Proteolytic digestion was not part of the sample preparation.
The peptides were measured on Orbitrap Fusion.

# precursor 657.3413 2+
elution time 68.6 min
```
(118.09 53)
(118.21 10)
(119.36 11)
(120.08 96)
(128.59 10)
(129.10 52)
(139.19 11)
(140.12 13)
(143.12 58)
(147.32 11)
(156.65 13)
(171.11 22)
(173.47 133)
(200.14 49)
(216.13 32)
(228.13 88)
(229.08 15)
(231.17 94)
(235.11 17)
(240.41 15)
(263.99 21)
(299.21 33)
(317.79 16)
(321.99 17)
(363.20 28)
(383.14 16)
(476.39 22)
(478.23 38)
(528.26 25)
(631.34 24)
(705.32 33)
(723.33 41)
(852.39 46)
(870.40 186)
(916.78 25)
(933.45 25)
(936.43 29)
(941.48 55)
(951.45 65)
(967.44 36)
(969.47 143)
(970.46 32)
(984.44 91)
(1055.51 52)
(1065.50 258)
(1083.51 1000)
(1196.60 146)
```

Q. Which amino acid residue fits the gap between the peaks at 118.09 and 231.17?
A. Peak-to-peak difference 113.08; matches leucine or isoleucine (L/I), residue mass 113.08.

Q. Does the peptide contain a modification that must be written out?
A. No, nothing to report.

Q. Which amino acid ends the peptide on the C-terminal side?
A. Valine (V).

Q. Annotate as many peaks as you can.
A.
mz,ion
118.09,y1
120.08,F immonium
143.12,internal-GI-CO
171.11,internal-GI
216.13,b2
228.13,internal-GGI
231.17,y2
235.11,internal-SF
363.20,b3
478.23,b4
705.32,b7-H2O
723.33,b7
852.39,b8-H2O
870.40,b8
941.48,a9
951.45,b9-H2O
969.47,b9
1055.51,a11
1065.50,b11-H2O
1083.51,b11
1196.60,b12

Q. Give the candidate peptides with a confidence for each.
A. SKFDTGSFVGGIV
Match confidence: secure
Close rivals: none

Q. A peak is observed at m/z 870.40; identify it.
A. At m/z 870.40: b8, corresponding to the first 8 residues (SKFDTGSF), charge 1+.

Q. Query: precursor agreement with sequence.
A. Since the calculated m/z is 657.3404, the error works out to +1.3 ppm.

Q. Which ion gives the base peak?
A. What appears at m/z 1083.51 is b11, namely the first 11 residues (SKFDTGSFVGG), charge 1+.

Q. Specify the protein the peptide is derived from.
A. Porimin (TMEM123, Q8N131), residues 162 to 174.